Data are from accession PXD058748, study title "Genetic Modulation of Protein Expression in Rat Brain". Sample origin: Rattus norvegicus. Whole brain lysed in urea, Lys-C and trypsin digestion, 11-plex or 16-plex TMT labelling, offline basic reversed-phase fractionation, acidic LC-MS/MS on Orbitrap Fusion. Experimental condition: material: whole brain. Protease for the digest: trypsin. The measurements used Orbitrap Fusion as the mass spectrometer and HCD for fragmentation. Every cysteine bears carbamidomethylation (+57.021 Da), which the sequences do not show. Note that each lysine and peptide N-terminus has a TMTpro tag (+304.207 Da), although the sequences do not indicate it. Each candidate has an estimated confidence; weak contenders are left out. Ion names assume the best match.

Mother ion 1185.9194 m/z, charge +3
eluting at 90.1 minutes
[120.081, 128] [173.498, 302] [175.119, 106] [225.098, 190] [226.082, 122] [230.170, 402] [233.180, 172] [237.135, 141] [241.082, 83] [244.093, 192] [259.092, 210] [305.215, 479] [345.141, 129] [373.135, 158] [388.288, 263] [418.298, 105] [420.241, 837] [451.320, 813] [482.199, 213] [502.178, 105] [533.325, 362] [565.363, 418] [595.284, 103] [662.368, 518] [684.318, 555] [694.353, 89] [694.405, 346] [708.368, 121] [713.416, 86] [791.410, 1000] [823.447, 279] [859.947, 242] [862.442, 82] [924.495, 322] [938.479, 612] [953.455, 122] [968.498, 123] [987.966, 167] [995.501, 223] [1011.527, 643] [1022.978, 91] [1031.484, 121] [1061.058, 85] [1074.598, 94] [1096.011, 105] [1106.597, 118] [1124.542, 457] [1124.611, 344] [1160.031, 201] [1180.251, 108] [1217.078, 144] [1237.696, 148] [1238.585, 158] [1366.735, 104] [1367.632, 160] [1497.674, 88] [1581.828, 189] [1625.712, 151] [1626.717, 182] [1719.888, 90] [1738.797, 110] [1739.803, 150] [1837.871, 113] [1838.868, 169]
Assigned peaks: {"120.081": "imm. F", "225.098": "HS internal", "226.082": "EN-18 internal", "237.135": "VH internal", "241.082": "EE-18 internal", "244.093": "EN internal", "259.092": "EE internal", "305.215": "whole tag", "345.141": "SQE internal", "373.135": "ENE internal", "420.241": "b1", "451.320": "y1", "482.199": "HSQE internal", "502.178": "ENEE internal", "533.325": "b2", "565.363": "y2", "662.368": "b3", "694.405": "y3", "791.410": "b4", "823.447": "y4", "859.947": "y12^2", "924.495": "y5", "938.479": "b5", "987.966": "b14^2", "995.501": "b6", "1011.527": "y6", "1022.978": "b15-17^2", "1031.484": "b15^2", "1106.597": "y7-18", "1124.542": "b7", "1124.611": "y7", "1160.031": "b17^2", "1180.251": "prec-17^3", "1237.696": "y8", "1238.585": "b8", "1366.735": "y9", "1367.632": "b9", "1581.828": "y11", "1625.712": "b11", "1626.717": "b11 13C", "1738.797": "b12", "1739.803": "b12 13C", "1837.871": "b13", "1838.868": "b13 13C"}
Peptide: DLEEFGENEEEIVHSQELLSTEENK
How sure: high, 99%
PTMs: only the fixed ones
Elemental formula: C140[13C]14H241N33[15N]4O58
Monoisotopic mass: 3554.7397 Da
Precursor mass error: -0.9 ppm
Order not shown by the fragments: none